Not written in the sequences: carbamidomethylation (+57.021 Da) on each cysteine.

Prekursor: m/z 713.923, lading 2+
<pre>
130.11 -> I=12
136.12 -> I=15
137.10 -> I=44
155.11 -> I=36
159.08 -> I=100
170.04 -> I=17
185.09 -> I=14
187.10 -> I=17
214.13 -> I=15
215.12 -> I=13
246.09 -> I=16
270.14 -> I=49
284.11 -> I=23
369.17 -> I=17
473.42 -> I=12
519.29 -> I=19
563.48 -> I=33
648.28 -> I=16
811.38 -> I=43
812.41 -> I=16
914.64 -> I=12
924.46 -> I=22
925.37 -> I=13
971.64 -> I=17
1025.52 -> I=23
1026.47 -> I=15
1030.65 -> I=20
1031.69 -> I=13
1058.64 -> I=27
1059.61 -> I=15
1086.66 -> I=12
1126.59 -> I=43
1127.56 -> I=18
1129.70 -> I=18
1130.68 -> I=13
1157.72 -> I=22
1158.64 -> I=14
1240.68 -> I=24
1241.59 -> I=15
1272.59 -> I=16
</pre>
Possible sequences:
* SVDGPIR[Label:13C(6)15N(4)]LPIVDK[Label:13C(6)15N(2)]: very strong
Elemental formula: C51[13C]12H109N11[15N]6O19 | Calculated mass: 1425.8310 Da | Matched intensity: 60% | Protein's organism: Homo sapiens | Observed mass: 1425.831 Da | Order not shown by the fragments: S1-V2, G4-P5, I6-P9
Explained peaks:
155.11 y1
270.14 y2
369.17 y3
971.64 y8
563.48 y10 2+
1240.68 y11
187.10 b2
473.42 b9 2+
1058.64 b10
1157.72 b11
1272.59 b12
137.10 y1-H2O
170.04 b2-NH3
284.11 b3-H2O
159.08 a2
1030.65 a10
1129.70 a11
1059.61 b10 iso1
1158.64 b11 iso1
1241.59 y11 iso1

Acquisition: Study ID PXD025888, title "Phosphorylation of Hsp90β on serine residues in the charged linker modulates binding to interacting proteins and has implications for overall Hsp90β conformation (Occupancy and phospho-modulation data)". Origin (species): Homo sapiens. The experiment used Orbitrap Fusion as its mass spectrometer. Expect fragment mass errors of up to 0.5 m/z.